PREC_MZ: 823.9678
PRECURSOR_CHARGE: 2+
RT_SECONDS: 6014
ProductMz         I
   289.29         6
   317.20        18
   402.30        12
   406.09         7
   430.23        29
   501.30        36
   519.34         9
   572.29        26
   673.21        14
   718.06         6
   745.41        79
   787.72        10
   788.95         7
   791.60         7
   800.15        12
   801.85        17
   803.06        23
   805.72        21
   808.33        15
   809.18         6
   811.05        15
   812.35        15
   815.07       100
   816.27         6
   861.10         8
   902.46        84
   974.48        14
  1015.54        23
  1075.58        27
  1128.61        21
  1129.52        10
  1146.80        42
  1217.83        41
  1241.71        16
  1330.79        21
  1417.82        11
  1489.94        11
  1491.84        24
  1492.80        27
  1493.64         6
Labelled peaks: 815.07: p-H2O++, 902.46: b7, 745.41: y7, 1146.80: y11, 1217.83: y12, 501.30: b3, 430.23: b2, 1075.58: y10, 572.29: b4, 1015.54: b8, 1330.79: y13, 1128.61: b9, 317.20: b1, 1241.71: b10, 974.48: y9, 402.30: a2, 519.34: y5, 406.09: y4, 289.29: a1
Peptide call: [TMT6plex]-SLAATNDLIISGSR, 99%
Molecular formula: C67[13C]4H124N19[15N]O24; Monoisotopic mass: 1645.9202 Da; Error: +0.5 ppm; Share of listed intensity explained: 69%; Bonds covered: 9 of 13; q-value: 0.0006; Source protein: Guanine nucleotide-binding protein (PAPYR_234, A0ABQ8UVT2); Protein's organism: Paratrimastix pyriformis; Observed mass: 1645.921 Da; Peptide ends: one end was not made by the enzyme; Order not shown by the fragments: N6-D7, S11-R14

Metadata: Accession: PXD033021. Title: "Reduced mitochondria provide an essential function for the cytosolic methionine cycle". Species: Paratrimastix pyriformis. Peptides were generated by digestion with trypsin. How were the spectra acquired? On Orbitrap Fusion, using CID. Fragment masses are of low resolution, good to about 0.5 m/z.